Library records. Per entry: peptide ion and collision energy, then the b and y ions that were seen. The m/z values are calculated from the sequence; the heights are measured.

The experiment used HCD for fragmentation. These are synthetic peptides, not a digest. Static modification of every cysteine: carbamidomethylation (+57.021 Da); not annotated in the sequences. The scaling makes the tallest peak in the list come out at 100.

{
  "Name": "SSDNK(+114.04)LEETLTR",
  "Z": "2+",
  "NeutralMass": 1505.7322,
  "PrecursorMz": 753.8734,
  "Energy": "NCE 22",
  "ms2": [[175.119, 13, "y1"], [276.167, 25, "y2"], [389.251, 16, "y3"], [404.141, 10, "b4"], [490.298, 28, "y4"], [552.306, 11, "y8 2+"], [609.328, 44, "y9 2+"], [619.341, 28, "y5"], [646.279, 43, "b5"], [666.841, 48, "y10 2+"], [710.357, 18, "y11 2+"], [748.384, 86, "y6"], [759.363, 34, "b6"], [861.468, 100, "y7"], [888.406, 26, "b7"], [1017.448, 27, "b8"], [1103.605, 13, "y8"], [1118.496, 11, "b9"], [1231.580, 8, "b10"]]
}

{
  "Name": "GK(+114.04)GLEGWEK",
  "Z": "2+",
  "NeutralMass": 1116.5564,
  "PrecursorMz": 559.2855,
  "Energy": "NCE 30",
  "ms2": [[147.113, 10, "y1"], [276.155, 9, "y2"], [300.167, 19, "b2"], [357.188, 4, "b3"], [462.235, 4, "y3"], [470.272, 3, "b4"], [519.256, 19, "y4"], [530.775, 27, "y8 2+"], [599.315, 3, "b5"], [648.299, 16, "y5"], [656.336, 1, "b6"], [761.383, 9, "y6"], [818.404, 100, "y7"], [842.416, 3, "b7"], [971.458, 3, "b8"]]
}

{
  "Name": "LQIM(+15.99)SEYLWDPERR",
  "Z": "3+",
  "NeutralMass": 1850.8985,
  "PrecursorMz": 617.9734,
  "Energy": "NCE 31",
  "ms2": [[166.114, 5, "y2 2+"], [175.119, 11, "y1"], [242.150, 55, "b2"], [279.161, 25, "y4 2+"], [331.220, 7, "y2"], [355.234, 5, "b3"], [429.714, 2, "y6 2+"], [486.257, 2, "y7 2+"], [502.269, 2, "b4"], [557.315, 46, "y4"], [567.788, 13, "y8 2+"], [632.309, 5, "y9 2+"], [672.342, 2, "y5"], [675.826, 44, "y10 2+"], [718.344, 6, "b6"], [749.343, 44, "y11 2+"], [805.885, 100, "y12 2+"], [869.914, 12, "y13 2+"], [971.506, 1, "y7"]]
}

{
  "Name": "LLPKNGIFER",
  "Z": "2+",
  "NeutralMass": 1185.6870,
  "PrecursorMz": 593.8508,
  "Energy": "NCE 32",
  "ms2": [[175.119, 7, "y1"], [227.175, 6, "b2"], [432.240, 13, "y7 2+"], [451.230, 4, "y3"], [480.767, 100, "y8 2+"], [537.309, 7, "y9 2+"], [564.314, 2, "y4"], [621.336, 10, "y5"], [735.378, 38, "y6"], [863.473, 9, "y7"], [960.526, 39, "y8"]]
}

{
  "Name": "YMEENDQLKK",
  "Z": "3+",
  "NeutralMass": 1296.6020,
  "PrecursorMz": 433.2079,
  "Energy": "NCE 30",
  "ms2": [[147.113, 100, "y1"], [275.208, 29, "y2"], [295.111, 8, "b2"], [373.214, 8, "y6 2+"], [388.292, 18, "y3"], [502.256, 34, "y8 2+"], [516.350, 20, "y4"], [567.777, 45, "y9 2+"], [631.377, 41, "y5"], [745.420, 30, "y6"], [874.463, 35, "y7"], [1003.505, 17, "y8"]]
}

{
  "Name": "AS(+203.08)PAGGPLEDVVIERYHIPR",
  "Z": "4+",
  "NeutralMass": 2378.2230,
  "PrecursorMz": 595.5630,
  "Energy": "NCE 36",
  "ms2": [[175.119, 8, "y1"], [272.172, 9, "y2"], [421.243, 3, "y6 2+"], [542.307, 4, "y8 2+"], [591.841, 15, "y9 2+"], [641.375, 32, "y10 2+"], [673.365, 24, "y18 3+"], [698.888, 19, "y11 2+"], [763.410, 17, "y12 2+"], [819.952, 9, "y13 2+"], [868.478, 43, "y14 2+"], [896.989, 19, "y15 2+"], [925.500, 100, "y16 2+"], [961.018, 65, "y17 2+"], [1009.545, 14, "y18 2+"]]
}

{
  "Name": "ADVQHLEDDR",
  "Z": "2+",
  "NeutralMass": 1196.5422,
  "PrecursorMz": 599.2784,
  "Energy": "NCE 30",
  "ms2": [[175.119, 3, "y1"], [187.071, 14, "b2"], [286.140, 24, "b3"], [290.146, 3, "y2"], [392.683, 1, "y6 2+"], [405.173, 3, "y3"], [414.198, 16, "b4"], [456.712, 14, "y7 2+"], [506.246, 24, "y8 2+"], [534.215, 7, "y4"], [551.257, 1, "b5"], [563.760, 11, "y9 2+"], [647.299, 14, "y5"], [784.358, 100, "y6"], [912.417, 38, "y7"], [1011.485, 7, "y8"]]
}

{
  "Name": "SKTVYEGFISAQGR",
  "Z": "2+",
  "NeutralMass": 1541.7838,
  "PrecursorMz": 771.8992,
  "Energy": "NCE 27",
  "ms2": [[216.134, 50, "b2"], [232.140, 8, "y2"], [317.182, 21, "b3"], [360.199, 4, "y3"], [416.250, 25, "b4"], [431.236, 8, "y4"], [518.268, 25, "y5"], [579.314, 12, "b5"], [631.352, 21, "y6"], [708.356, 17, "b6"], [728.383, 4, "y13 2+"], [778.421, 17, "y7"], [835.442, 71, "y8"], [912.446, 8, "b8"], [964.485, 54, "y9"], [1025.530, 8, "b9"], [1127.548, 100, "y10"], [1226.616, 33, "y11"], [1327.664, 54, "y12"]]
}

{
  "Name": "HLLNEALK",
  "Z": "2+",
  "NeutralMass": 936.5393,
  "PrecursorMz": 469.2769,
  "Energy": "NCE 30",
  "ms2": [[147.113, 65, "y1"], [251.150, 73, "b2"], [260.197, 33, "y2"], [331.234, 18, "y3"], [364.234, 14, "b3"], [460.277, 13, "y4"], [478.277, 38, "b4"], [574.320, 20, "y5"], [607.320, 41, "b5"], [678.357, 69, "b6"], [687.404, 100, "y6"], [791.441, 24, "b7"], [800.488, 61, "y7"]]
}

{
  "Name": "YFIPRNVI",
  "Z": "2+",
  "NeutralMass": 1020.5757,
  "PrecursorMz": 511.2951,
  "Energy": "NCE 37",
  "ms2": [[132.102, 4, "y1"], [311.139, 25, "b2"], [501.314, 3, "y4"], [598.367, 100, "y5"], [711.451, 43, "y6"], [791.420, 3, "b6"], [858.520, 19, "y7"]]
}

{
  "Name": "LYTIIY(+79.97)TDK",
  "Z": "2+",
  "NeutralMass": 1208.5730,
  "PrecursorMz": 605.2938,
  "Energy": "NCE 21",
  "ms2": [[147.113, 2, "y1"], [262.140, 1, "y2"], [277.155, 48, "b2"], [363.187, 3, "y3"], [378.202, 22, "b3"], [467.220, 12, "y7 2+"], [491.286, 7, "b4"], [548.752, 7, "y8 2+"], [604.370, 4, "b5"], [606.217, 21, "y4"], [719.301, 41, "y5"], [832.385, 29, "y6"], [847.400, 1, "b6"], [933.433, 100, "y7"], [1063.475, 2, "b8"], [1096.496, 7, "y8"]]
}

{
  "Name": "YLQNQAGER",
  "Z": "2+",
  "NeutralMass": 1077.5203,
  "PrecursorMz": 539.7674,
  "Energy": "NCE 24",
  "ms2": [[175.119, 8, "y1"], [277.155, 61, "b2"], [304.162, 4, "y2"], [361.183, 27, "y3"], [401.694, 76, "y7 2+"], [405.213, 26, "b3"], [432.220, 34, "y4"], [458.236, 29, "y8 2+"], [519.256, 7, "b4"], [560.279, 18, "y5"], [647.315, 8, "b5"], [674.322, 68, "y6"], [718.352, 4, "b6"], [802.380, 100, "y7"], [904.416, 1, "b8"], [915.464, 6, "y8"]]
}

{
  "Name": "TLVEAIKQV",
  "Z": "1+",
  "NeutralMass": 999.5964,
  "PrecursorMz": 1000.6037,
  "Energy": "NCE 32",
  "ms2": [[215.139, 33, "b2"], [246.145, 19, "y2"], [314.207, 24, "b3"], [374.240, 60, "y3"], [443.250, 32, "b4"], [487.324, 15, "y4"], [514.287, 100, "b5"], [558.361, 9, "y5"], [627.371, 27, "b6"], [687.404, 8, "y6"], [755.466, 5, "b7"], [786.472, 4, "y7"], [883.525, 41, "b8"]]
}